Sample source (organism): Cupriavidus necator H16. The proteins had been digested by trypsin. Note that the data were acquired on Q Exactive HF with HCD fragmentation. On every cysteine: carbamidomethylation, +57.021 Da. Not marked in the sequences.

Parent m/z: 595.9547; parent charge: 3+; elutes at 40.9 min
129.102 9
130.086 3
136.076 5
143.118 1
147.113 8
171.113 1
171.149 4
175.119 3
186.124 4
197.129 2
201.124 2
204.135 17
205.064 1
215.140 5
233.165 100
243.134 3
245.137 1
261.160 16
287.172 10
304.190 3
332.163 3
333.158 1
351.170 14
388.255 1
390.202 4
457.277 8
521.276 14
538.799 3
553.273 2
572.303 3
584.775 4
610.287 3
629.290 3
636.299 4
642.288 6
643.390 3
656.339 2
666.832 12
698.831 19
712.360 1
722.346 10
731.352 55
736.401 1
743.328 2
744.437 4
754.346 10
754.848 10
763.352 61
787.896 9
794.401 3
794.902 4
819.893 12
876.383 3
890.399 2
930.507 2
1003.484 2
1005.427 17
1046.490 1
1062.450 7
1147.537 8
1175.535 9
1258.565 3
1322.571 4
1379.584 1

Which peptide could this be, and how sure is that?
FIEIDRDNFDGIM(ox)GK, probability 99%

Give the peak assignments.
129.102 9 y1-H2O
130.086 3 y1-NH3
136.076 5 unknown
143.118 1 internal GI-CO
147.113 8 y1
171.113 1 internal GI
171.149 4 unknown
175.119 3 unknown
186.124 4 y2-H2O
197.129 2 unknown
201.124 2 unknown
204.135 17 y2
205.064 1 internal M(ox)G
215.140 5 internal IE-CO
233.165 100 a2
243.134 3 internal IE
245.137 1 unknown
261.160 16 b2
287.172 10 y3-CH4SO
304.190 3 unknown
332.163 3 unknown
333.158 1 y3-H2O
351.170 14 y3
388.255 1 unknown
390.202 4 b3
457.277 8 y5-CH4SO
521.276 14 y5
538.799 3 unknown
553.273 2 unknown
572.303 3 y6-CH4SO
584.775 4 y10++
610.287 3 y11-CH4SO++
629.290 3 unknown
636.299 4 y6
642.288 6 y11++
643.390 3 unknown
656.339 2 unknown
666.832 12 y12-CH4SO++
698.831 19 y12++
712.360 1 unknown
722.346 10 unknown
731.352 55 y13-CH4SO++
736.401 1 unknown
743.328 2 unknown
744.437 4 unknown
754.346 10 y13-H2O++
754.848 10 y13-H2O++ isotope
763.352 61 y13++
787.896 9 y14-CH4SO++
794.401 3 unknown
794.902 4 unknown
819.893 12 y14++
876.383 3 unknown
890.399 2 unknown
930.507 2 unknown
1003.484 2 b8
1005.427 17 unknown
1046.490 1 unknown
1062.450 7 unknown
1147.537 8 unknown
1175.535 9 unknown
1258.565 3 unknown
1322.571 4 unknown
1379.584 1 unknown

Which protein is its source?
Type VI secretion system contractile sheath small subunit (tssB, Q0JYF8), residues 60 to 74.

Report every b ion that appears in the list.
b2, b3 and b8.

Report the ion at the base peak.
The ion at m/z 233.165 is a2, corresponding to the first 2 residues (FI), charge 1+, minus CO.

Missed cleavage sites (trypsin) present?
n = 1; after R6.